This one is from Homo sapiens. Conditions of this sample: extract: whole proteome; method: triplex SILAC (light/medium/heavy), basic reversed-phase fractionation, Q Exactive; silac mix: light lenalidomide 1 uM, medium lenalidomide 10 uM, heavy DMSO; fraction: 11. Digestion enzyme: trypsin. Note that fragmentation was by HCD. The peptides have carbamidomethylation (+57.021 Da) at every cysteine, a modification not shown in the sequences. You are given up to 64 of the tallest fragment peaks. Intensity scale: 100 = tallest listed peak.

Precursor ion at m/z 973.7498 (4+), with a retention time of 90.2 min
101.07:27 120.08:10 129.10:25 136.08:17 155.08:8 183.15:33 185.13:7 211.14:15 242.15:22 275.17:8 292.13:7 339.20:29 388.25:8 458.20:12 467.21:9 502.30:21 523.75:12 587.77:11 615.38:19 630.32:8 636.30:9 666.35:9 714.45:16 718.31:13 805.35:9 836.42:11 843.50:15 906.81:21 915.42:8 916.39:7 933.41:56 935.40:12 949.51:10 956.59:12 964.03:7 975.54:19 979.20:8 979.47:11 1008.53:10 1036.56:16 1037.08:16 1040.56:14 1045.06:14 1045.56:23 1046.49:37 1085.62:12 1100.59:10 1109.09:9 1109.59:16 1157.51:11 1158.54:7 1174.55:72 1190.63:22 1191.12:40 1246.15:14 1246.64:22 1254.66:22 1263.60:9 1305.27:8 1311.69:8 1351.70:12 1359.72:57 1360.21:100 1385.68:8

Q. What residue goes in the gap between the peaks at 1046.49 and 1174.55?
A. The distance between the peaks is 128.06, which fits the residue mass of glutamine (Q), 128.06.

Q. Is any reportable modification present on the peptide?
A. None to report.

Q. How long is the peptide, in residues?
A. The peptide has 32 residues.

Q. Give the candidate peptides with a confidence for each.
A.
1. KMTQNDSQLQPIQYQYQDNIKELELEVINLQK (near certain, 99%)

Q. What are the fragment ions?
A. b10 1174.55; y22^2+ 1359.72; b8 933.41; y19^2+ isotope 1191.12; b9 1046.49; PI-CO internal 183.15; LQP internal 339.20; immonium Q 101.07; y1-H2O 129.10; y17^2+ isotope 1045.56; y20^2+ 1254.66; QL internal 242.15; y19^2+ 1190.63; y22^3+ 906.81; y4 502.30; y5 615.38; immonium Y 136.08; y6 714.45; y18^2+ isotope 1109.59; y17-NH3^2+ 1036.56; PI internal 211.14; y7 843.50; y17^2+ 1045.06; y20-NH3^2+ 1246.15; b6 718.31; y8 956.59; y9 1085.62; b9^2+ 523.75; b8-H2O^2+ 458.20; b10-NH3 1157.51; b24^3+ 979.47; b10^2+ 587.77; y23^3+ 949.51; y18-NH3^2+ 1100.59; b8^2+ 467.21; y18^2+ 1109.09; b7 805.35; b11^2+ 636.30; PIQYQ internal 630.32; y2 275.17; y3 388.25; b8-NH3 916.39; QY internal 292.13